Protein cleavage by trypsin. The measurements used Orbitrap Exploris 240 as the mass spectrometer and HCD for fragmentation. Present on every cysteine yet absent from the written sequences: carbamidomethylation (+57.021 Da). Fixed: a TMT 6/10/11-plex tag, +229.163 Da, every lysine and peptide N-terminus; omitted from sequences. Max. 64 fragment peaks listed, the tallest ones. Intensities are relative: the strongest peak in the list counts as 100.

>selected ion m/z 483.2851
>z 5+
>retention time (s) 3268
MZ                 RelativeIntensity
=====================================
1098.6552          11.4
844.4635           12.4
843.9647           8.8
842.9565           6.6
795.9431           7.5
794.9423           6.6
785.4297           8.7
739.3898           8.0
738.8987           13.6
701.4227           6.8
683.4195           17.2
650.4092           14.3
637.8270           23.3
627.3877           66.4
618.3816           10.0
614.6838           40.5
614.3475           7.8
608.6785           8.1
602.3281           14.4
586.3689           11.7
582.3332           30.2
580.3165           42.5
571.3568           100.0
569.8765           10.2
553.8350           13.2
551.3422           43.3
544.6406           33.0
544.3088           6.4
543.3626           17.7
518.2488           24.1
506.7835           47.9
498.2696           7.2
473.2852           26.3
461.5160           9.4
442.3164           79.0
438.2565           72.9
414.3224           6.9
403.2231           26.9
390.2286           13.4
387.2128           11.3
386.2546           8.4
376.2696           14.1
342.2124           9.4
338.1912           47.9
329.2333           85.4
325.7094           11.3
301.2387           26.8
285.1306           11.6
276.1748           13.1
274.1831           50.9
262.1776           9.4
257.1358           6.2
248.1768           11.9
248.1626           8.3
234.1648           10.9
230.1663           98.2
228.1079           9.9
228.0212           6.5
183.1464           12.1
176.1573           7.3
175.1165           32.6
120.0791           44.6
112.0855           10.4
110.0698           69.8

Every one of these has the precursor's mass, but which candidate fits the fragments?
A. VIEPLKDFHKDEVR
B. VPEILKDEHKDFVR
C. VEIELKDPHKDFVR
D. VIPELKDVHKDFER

Answer: A

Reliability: confident, 99%
What each peak is: 175.1165 = y1+, 274.1831 = y2+, 403.2231 = y3+, 518.2488 = y4+, 438.2565 = y5++, 506.7835 = y6++, 338.1912 = y6+++, 580.3165 = y7++, 387.2128 = y7+++, 637.8270 = y8++, 544.6406 = y9+++, 582.3332 = y10+++, 614.6838 = y11+++, 329.2333 = b1+, 442.3164 = b2+, 571.3568 = b3+, 569.8765 = b6++, 627.3877 = b7++, 498.2696 = y6-NH3++, 618.3816 = b7-H2O++, 301.2387 = a1+, 414.3224 = a2+, 543.3626 = a3+, 257.1358 = internal FH-CO, 285.1306 = internal FH, 473.2852 = internal KD, 586.3689 = internal LKD, 602.3281 = internal KDE, 683.4195 = internal PLKD, 110.0698 = imm H, 112.0855 = imm R-NH3, 120.0791 = imm F, 230.1663 = whole tag